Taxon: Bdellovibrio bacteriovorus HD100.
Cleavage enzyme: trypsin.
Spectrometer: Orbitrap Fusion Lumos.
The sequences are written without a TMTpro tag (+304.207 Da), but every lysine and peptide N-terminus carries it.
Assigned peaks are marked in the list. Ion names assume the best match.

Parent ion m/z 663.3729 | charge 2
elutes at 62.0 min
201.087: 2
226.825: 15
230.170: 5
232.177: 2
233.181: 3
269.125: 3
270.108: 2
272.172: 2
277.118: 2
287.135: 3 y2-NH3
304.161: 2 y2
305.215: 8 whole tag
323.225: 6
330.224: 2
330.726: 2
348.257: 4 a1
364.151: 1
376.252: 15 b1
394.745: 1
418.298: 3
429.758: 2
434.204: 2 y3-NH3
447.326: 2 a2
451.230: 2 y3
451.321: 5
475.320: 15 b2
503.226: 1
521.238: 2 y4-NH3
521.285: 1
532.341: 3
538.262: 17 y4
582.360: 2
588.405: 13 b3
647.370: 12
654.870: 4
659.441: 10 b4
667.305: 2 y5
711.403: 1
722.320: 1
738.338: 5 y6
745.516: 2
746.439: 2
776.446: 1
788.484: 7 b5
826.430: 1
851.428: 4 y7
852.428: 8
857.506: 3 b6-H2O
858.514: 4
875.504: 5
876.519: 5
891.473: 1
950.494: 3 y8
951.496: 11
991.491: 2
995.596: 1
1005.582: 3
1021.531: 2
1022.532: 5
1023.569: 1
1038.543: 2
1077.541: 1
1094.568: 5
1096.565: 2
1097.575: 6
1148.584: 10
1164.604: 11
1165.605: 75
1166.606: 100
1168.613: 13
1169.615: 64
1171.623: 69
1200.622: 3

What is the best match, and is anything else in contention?
AVIAESFER (confidence 99%)